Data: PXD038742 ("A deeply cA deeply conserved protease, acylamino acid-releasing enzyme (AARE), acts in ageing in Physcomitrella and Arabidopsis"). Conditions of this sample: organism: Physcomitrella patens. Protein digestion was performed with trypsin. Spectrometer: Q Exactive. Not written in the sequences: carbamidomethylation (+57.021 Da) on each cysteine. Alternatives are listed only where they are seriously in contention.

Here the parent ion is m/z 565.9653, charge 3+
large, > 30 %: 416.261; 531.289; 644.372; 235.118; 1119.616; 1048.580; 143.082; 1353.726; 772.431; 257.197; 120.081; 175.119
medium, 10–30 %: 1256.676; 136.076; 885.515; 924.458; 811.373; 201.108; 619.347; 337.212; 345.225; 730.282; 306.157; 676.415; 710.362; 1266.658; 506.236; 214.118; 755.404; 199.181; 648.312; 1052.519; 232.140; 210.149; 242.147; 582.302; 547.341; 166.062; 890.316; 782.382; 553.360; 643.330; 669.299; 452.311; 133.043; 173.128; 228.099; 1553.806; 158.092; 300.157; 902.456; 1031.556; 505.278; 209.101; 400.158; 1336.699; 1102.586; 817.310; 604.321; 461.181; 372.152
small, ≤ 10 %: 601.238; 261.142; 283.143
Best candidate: AAAEPHAYLQLDALGR
Confidence: 99%
Calculated mass: 1694.8740 Da | Precursor error: +0.0 ppm | Explained intensity: 65% | Backbone bonds with an ion: 14 of 15 | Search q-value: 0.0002 | Protein: mRNA decay factor PAT1 domain-containing protein (LOC112276682, A0A2K1IGL5) | Protein positions: 466-481 | Precursor neutral mass: 1694.874 Da | Stretches of unproven order: none
Labelled peaks: 136.076 = Y immonium | 143.082 = b2 | 158.092 = y1-NH3 | 175.119 = y1 | 214.118 = b3 | 232.140 = y2 | 235.118 = int. PH | 300.157 = int. LDA | 306.157 = int. PHA | 345.225 = y3 | 416.261 = y4 | 531.289 = y5 | 582.302 = int. PHAYL | 644.372 = y6 | 648.312 = b7 | 710.362 = int. PHAYLQ | 755.404 = y7-NH3 | 772.431 = y7 | 811.373 = b8 | 885.515 = y8 | 924.458 = b9 | 1031.556 = y9-NH3 | 1048.580 = y9 | 1052.519 = b10 | 1102.586 = y10-NH3 | 1119.616 = y10 | 1256.676 = y11 | 1336.699 = y12-NH3 | 1353.726 = y12 | 1553.806 = y14